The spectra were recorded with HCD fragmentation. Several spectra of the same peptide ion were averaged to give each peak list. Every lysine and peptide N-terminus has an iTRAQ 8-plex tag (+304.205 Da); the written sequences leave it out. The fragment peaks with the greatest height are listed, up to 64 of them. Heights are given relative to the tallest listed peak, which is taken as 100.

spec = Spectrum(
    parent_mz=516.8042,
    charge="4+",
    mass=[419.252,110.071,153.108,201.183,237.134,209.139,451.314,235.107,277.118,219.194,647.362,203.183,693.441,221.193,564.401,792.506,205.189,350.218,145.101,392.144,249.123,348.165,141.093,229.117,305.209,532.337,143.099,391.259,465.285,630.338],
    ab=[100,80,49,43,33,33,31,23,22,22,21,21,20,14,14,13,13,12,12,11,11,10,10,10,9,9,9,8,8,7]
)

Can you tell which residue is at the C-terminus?
Lysine, written K.

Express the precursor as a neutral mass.
(m/z − 1.00728) × 4 = 2063.188 Da.

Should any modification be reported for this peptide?
None to report.

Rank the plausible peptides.
NLDFELVHVELK
How sure: secure

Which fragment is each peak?
- imm(H), 110.071
- int VH-28, 209.139
- int LD, 229.117
- int VH, 237.134
- int FE-28, 249.123
- int FE, 277.118
- cleaved tag, 305.209
- int LVH, 350.218
- a(1), 391.259
- int DFE, 392.144
- b(1), 419.252
- y(1), 451.314
- y(5)^2, 465.285
- b(2), 532.337
- y(2), 564.401
- b(3)-17, 630.338
- b(3), 647.362
- y(3), 693.441
- y(4), 792.506

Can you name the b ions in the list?
b1, b2 and b3.

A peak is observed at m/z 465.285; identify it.
The annotation at m/z 465.285 is y(5)^2, which stands for the last 5 residues (HVELK), charge 2+.